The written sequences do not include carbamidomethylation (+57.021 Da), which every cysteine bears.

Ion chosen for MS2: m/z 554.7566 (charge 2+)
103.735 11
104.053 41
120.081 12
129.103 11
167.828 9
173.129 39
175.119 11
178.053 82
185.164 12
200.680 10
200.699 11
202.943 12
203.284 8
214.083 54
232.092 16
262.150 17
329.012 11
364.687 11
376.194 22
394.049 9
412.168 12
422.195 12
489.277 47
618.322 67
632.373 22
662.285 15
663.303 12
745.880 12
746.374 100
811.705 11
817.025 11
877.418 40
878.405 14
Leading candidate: (carb)-STMQELNSR
Reliability: very high, 99%
PTMs: carbamylation on the N-terminus
Molecular formula: C42H73N15O18S
Theoretical neutral mass: 1107.4979 Da
Mass error: +0.7 ppm
Intensity explained: 54%
Bond coverage: 7 of 8
Taxon: Homo sapiens
Measured neutral mass: 1107.499 Da
Fragment assignments: y1 = 175.119, y2 = 262.150, y3 = 376.194, y4 = 489.277, y5 = 618.322, y6 = 746.374, y7 = 877.418, b2 = 232.092, y6-H2O^2+ = 364.687, b2-H2O = 214.083, imm M = 104.053

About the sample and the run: Taxon: Homo sapiens. Conditions of this sample: strain: HEK293; material: cells; extract: anti-FLAG immunoprecipitate; treatment: non-targeting siRNA. The peptides result from digestion with trypsin. The method of fragmentation was HCD.